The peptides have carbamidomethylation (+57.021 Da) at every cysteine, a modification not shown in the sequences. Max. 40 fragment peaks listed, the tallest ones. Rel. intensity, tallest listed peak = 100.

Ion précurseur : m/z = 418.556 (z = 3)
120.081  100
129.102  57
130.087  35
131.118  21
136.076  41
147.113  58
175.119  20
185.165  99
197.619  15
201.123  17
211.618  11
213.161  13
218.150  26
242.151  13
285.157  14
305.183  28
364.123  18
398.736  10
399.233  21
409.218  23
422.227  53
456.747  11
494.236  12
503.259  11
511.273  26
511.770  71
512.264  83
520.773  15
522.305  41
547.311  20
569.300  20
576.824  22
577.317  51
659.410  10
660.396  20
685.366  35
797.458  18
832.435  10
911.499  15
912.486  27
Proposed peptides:
1. RQHFYLFSR 0.99
Chemical formula: C59H84N18O13
Share of listed intensity explained: 29%
Bonds covered: 5 of 8
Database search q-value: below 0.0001
Protein match: Apolipoprotein M (A0A8C4EH70)
Position in protein: 140-148
Observed mass: 1252.646 Da
Marked peaks: 120.081 = immonium F | 422.227 = b3 | 522.305 = y4 | 136.076 = immonium Y | 685.366 = y5 | 409.218 = y3 | 569.300 = b4 | 175.119 = y1 | 211.618 = b3²⁺ | 832.435 = y6

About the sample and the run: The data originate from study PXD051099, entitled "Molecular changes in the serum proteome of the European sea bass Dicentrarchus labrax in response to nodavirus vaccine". In terms of species, the sample is from Dicentrarchus labrax. Sample details: material: blood serum. Digested with trypsin. For these measurements the instrument was Orbitrap Exploris 480.